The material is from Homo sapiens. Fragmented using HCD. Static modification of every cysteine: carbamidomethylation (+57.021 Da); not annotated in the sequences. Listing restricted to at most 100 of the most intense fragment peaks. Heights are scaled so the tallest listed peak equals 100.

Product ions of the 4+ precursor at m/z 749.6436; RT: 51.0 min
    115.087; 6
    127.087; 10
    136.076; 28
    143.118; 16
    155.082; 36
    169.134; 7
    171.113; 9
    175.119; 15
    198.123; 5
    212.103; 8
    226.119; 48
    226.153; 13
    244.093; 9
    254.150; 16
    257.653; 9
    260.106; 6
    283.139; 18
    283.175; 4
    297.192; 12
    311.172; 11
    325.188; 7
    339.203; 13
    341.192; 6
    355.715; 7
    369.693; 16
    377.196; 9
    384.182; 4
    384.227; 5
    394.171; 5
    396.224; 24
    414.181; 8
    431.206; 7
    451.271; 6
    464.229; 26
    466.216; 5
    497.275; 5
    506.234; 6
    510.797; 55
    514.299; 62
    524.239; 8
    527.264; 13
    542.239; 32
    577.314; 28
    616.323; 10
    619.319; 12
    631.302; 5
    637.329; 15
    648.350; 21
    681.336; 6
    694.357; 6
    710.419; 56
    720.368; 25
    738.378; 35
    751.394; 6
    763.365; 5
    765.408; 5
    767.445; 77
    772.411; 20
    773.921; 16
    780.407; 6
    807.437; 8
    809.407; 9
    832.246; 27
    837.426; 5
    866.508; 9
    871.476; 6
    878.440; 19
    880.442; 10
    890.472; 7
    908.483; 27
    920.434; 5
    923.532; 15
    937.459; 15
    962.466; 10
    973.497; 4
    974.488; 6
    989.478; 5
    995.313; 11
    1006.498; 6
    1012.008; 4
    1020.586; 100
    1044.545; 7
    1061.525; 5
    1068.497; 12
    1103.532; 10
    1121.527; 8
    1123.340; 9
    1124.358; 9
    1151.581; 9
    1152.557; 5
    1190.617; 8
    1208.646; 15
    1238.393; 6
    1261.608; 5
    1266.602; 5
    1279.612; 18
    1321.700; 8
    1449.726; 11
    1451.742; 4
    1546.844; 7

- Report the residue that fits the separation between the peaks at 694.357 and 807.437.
  A gap of 113.080 fits leucine or isoleucine (L/I), residue mass 113.084.

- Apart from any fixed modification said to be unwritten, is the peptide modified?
  No, there is none to report.

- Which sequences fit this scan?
  AVPGAGPGSLTPGGAMQPQLGMPGVGPVPLER (near certain)

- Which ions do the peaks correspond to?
  * 127.087 = internal-PG-CO
* 143.118 = a(2)
* 155.082 = internal-PG
* 171.113 = b(2)
* 175.119 = y(1)
* 198.123 = internal-QP-CO
* 212.103 = internal-GPG
* 226.119 = internal-QP
* 254.150 = internal-VPG
* 257.653 = y(4)++
* 260.106 = internal-MQ
* 283.139 = internal-PGAG
* 297.192 = a(4)
* 311.172 = internal-PGVG
* 325.188 = b(4)
* 339.203 = internal-PQL
* 355.715 = y(6)++
* 384.227 = y(7)++
* 396.224 = b(5)
* 414.181 = internal-PGGAM
* 497.275 = y(4)-NH3
* 510.797 = y(10)++
* 514.299 = y(4)
* 527.264 = internal-PQLGM
* 542.239 = internal-PGGAMQ
* 694.357 = b(9)
* 710.419 = y(6)
* 765.408 = y(15)-NH3++
* 767.445 = y(7)
* 773.921 = y(15)++
* 807.437 = b(10)
* 866.508 = y(8)
* 890.472 = b(11)-H2O
* 908.483 = b(11)
* 923.532 = y(9)
* 1020.586 = y(10)
* 1044.545 = y(21)++
* 1190.617 = b(15)
* 1208.646 = y(12)
* 1449.726 = b(17)
* 1546.844 = y(15)

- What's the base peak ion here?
  You are looking at y(10) at m/z 1020.586, which corresponds to the last 10 residues (PGVGPVPLER), charge 1+.

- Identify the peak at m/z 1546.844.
  Ion: y(15). m/z: 1546.844. Corresponds to the last 15 residues (PQLGMPGVGPVPLER), charge 1+.

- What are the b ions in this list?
  b2, b4, b5, b9, b10, b11, b15 and b17.